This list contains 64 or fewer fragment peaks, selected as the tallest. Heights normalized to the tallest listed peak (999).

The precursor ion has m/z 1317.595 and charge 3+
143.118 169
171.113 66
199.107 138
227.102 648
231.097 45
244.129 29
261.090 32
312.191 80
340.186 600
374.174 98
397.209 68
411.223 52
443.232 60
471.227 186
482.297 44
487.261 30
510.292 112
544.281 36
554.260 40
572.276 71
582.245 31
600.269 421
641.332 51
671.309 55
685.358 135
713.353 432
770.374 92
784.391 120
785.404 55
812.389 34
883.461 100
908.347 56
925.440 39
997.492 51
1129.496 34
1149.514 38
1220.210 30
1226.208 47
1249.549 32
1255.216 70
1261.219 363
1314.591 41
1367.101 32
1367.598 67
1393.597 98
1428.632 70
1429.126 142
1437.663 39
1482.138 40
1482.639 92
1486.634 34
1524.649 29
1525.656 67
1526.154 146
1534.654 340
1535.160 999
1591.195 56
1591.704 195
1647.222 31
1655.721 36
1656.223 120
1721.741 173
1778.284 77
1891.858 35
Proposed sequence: AVPEIMELPDAGTLQEGKSTETEMKNGADAEENETES
Conf.: 0.90
Calculated mass: 3949.7569 Da | Matched intensity: 38% | Bond coverage: 8 of 36 | From protein: Metal dependent phosphohydrolase (Amuc_0264, B2UMF8) | Protein positions: 550-586 | Protein's organism: Akkermansia muciniphila | Neutral mass: 3949.763 Da
Assignments: a2 = 143.118, b2 = 171.113, b4 = 397.209, a5 = 482.297, b5 = 510.292, b6 = 641.332, b7 = 770.374, b8 = 883.461, y8 = 908.347, y27^2 = 1428.632, y27^2 isotope = 1429.126, y29-18^2 = 1525.656, y29-17^2 = 1526.154, y29^2 = 1534.654, y29^2 isotope = 1535.160, y30^2 = 1591.195, y30^2 isotope = 1591.704, y31-17^2 = 1647.222, y31^2 = 1655.721, y31^2 isotope = 1656.223

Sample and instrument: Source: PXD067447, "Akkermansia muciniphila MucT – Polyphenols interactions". The sample derives from Akkermansia muciniphila ATCC BAA-835. Sample details: strain: MucT (ATCC BAA-835); material: cells; medium: basal medium; treatment: vehicle control; time: 12 h. Cleavage enzyme: trypsin. How were the spectra acquired? On Orbitrap Exploris 480, using HCD.